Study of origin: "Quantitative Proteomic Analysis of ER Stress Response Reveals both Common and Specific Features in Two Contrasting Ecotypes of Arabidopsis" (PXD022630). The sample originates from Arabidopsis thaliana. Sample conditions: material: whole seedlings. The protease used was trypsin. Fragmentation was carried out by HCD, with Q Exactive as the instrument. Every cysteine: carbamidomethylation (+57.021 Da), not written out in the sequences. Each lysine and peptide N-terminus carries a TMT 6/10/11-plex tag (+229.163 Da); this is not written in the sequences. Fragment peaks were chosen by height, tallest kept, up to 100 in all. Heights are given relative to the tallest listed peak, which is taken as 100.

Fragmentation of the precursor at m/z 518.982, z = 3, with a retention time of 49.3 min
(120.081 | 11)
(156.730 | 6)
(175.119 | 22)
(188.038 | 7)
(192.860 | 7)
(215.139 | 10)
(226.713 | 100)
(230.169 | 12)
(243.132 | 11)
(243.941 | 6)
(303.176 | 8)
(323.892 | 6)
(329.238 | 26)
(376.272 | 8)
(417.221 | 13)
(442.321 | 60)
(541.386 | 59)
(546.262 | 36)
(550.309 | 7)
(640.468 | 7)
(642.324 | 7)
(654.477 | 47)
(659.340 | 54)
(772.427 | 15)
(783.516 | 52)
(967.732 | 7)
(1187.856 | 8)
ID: VLVLELLENQR (high, 99%)
Modified residues: only the fixed ones | Elemental formula: C67[13C]4H124N17[15N]O20 | Intensity explained: 71% | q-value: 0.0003 | Order not shown by the fragments: none
Marked peaks:
175.119 → y1
303.176 → y2
417.221 → y3
546.262 → y4
659.340 → y5
772.427 → y6
329.238 → b1
442.321 → b2
541.386 → b3
654.477 → b4
783.516 → b5
642.324 → y5-NH3
215.139 → internal LE-CO
243.132 → internal LE
230.169 → cleaved tag